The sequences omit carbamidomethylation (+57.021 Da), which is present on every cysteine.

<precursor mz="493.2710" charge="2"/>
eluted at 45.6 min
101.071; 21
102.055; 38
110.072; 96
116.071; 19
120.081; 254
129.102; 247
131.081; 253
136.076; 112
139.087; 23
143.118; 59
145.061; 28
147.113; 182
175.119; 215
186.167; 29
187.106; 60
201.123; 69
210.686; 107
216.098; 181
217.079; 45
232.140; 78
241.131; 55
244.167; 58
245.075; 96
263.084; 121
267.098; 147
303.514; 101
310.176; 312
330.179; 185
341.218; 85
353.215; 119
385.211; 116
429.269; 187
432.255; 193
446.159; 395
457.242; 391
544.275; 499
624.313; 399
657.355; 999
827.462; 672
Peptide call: SAGILSFYK
Confidence: very strong, 99%
Elemental formula: C47H72N10O13
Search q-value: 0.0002
Source protein: Aldehyde dehydrogenase domain-containing protein (CHLRE_01g033350v5, A0A2K3E6W5)
Protein positions: 193-201
Organism: Chlamydomonas reinhardtii
Precursor neutral mass: 984.527 Da
Stretches of unproven order: S1-A2
Matched peaks: 657.355: y5, 827.462: y7, 544.275: y4, 457.242: y3, 310.176: y2, 120.081: imm(F), 131.081: a2, 129.102: y1-H2O, 147.113: y1, 216.098: b3, 136.076: imm(Y), 201.123: int LS

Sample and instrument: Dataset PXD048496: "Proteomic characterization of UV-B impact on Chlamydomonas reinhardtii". Sample from Chlamydomonas reinhardtii. Sample conditions: material: cells, membrane-enriched pellet; treatment: control (UV-B blocked); time: 16 h; medium: High Salt Medium. Proteins were digested with trypsin. Mass spectrometer: Q Exactive HF.